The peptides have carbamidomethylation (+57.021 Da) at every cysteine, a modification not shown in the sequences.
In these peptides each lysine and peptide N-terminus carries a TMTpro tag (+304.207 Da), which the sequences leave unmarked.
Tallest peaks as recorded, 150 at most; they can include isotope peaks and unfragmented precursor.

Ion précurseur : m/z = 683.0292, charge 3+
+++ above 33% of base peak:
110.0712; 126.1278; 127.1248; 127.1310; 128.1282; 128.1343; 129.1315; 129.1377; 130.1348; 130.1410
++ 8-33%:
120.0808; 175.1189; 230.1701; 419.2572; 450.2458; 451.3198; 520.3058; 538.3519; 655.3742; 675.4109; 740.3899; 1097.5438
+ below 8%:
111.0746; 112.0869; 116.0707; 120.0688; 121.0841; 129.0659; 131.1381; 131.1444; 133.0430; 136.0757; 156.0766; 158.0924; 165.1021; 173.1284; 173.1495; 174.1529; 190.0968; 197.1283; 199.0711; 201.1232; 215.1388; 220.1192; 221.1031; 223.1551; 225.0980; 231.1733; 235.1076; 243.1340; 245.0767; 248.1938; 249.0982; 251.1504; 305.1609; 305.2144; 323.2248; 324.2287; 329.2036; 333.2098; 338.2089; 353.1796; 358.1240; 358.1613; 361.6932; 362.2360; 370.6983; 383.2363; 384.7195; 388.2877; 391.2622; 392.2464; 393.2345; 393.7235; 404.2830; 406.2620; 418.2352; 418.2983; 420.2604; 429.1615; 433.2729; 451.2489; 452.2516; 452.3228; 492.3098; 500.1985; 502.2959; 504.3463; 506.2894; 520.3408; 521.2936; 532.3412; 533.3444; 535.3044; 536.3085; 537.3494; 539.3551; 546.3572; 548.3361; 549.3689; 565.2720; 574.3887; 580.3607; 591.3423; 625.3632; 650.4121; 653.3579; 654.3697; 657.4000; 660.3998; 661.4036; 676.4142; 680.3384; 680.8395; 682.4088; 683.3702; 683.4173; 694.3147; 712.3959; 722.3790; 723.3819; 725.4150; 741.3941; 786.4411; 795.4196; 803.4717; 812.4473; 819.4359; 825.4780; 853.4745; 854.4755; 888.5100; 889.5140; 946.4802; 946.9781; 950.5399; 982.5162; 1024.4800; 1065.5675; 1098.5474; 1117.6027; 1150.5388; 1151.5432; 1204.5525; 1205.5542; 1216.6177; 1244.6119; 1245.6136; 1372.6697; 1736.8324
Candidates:
1. SNFSLEDFQHSK | firm
Modified residues: only the fixed ones
Molecular formula: C79[13C]14H141N19[15N]4O28
Monoisotopic mass: 2046.0667 Da
Intensity explained: 81%
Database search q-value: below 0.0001
Protein's organism: Homo sapiens
Measured neutral mass: 2046.066 Da
Annotation: y1 at 451.32; y2 at 538.35; y3 at 675.41; y3++ at 338.21; y4 at 803.47; y5 at 950.54; y6 at 1065.57; b1 at 392.25; b2 at 506.29; b3 at 653.36; b4 at 740.39; b5 at 853.47; b6 at 982.52; b7 at 1097.54; b8 at 1244.61; b9 at 1372.67; y2-H2O at 520.34; y3-H2O at 657.40; y3-H2O++ at 329.20; y4-NH3 at 786.44; y4-H2O++ at 393.23; y4-NH3++ at 393.72; b4-H2O at 722.38; a3 at 625.36; a4 at 712.40; a5 at 825.48; a8 at 1216.62; int SL-CO at 173.13; int SL at 201.12; int LE-CO at 215.14; int HS at 225.10; int FS at 235.11; int LE at 243.13; int ED at 245.08; int LED at 358.16; immonium H at 110.07; immonium F at 120.08; cleaved tag at 305.21; tag reporter at 126.13; tag reporter at 127.12; tag reporter at 127.13; tag reporter at 128.13; tag reporter at 128.13; tag reporter at 129.13; tag reporter at 129.14; tag reporter at 130.13; tag reporter at 130.14; tag reporter at 131.14; tag reporter at 131.14; immonium H iso1 at 111.07; immonium F iso1 at 121.08; y1 iso1 at 452.32; y2 iso1 at 539.36; y3 iso1 at 676.41; b4-H2O iso1 at 723.38; b4 iso1 at 741.39; b5 iso1 at 854.48; b7 iso1 at 1098.55; b8 iso1 at 1245.61

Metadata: Material from Homo sapiens was analysed. Proteins were subjected to digestion with trypsin. Data were collected with HCD fragmentation on Orbitrap Exploris 480.